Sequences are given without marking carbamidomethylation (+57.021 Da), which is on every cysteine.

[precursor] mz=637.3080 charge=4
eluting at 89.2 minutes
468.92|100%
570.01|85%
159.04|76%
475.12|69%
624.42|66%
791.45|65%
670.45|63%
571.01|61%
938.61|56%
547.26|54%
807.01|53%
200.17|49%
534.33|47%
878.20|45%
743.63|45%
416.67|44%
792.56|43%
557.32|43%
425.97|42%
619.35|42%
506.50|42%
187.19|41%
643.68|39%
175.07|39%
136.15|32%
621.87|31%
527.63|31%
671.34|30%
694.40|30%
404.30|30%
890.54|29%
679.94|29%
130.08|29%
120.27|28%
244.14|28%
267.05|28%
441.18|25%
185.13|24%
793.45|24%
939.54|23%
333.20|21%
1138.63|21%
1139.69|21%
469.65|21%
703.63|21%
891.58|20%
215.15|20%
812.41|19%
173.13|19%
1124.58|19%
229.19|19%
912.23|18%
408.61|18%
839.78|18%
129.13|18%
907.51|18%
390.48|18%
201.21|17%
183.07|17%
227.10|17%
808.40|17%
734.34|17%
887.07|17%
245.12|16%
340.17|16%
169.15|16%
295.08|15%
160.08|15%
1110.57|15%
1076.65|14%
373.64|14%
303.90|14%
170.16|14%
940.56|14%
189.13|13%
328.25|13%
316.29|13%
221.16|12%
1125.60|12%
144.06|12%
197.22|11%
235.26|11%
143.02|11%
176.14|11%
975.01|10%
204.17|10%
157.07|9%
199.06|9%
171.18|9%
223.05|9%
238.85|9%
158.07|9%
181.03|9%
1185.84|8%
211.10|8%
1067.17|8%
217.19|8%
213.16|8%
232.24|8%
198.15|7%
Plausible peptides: {"RAETVLHEMAHM[+15.9949]WFGDLVTMR": "95%"}
Modified residues: oxidation on M12
Calculated mass: 2545.2028 Da
Error: +0.0 ppm
Explained intensity: 44%
Bond coverage: 14 of 20
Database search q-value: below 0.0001
Protein: Aminopeptidase N (MSMEI_4573, I7FI17)
Species: Mycolicibacterium smegmatis
Order taken from the database: R1-V5, V18-M20
Annotated peaks: 175.07 [y1]; 506.50 [y4]; 619.35 [y5]; 734.34 [y6]; 791.45 [y7]; 938.61 [y8]; 1124.58 [y9]; 557.32 [b5]; 670.45 [b6]; 404.30 [b7++]; 468.92 [b8++]; 534.33 [b9++]; 1138.63 [b10]; 570.01 [b10++]; 425.97 [b11+++]; 475.12 [b12+++]; 878.20 [b14++]; 643.68 [b16+++]; 211.10 [b2-NH3]; 340.17 [b3-NH3]; 441.18 [b4-NH3]; 129.13 [a1]; 200.17 [a2]; 120.27 [imm. F]; 159.04 [imm. W]; 671.34 [b6 isotope]; 939.54 [y8 isotope]; 1125.60 [y9 isotope]

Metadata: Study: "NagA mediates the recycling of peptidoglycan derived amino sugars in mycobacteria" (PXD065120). Sample: Mycolicibacterium smegmatis. Recorded for this sample: material: whole cells; medium: Middlebrook 7H9; time: mid-exponential phase (OD600 0.8); genotype: wild type. Peptides were generated by digestion with trypsin. Instrument used: Orbitrap Fusion. Fragment masses are of low resolution, good to about 0.5 m/z.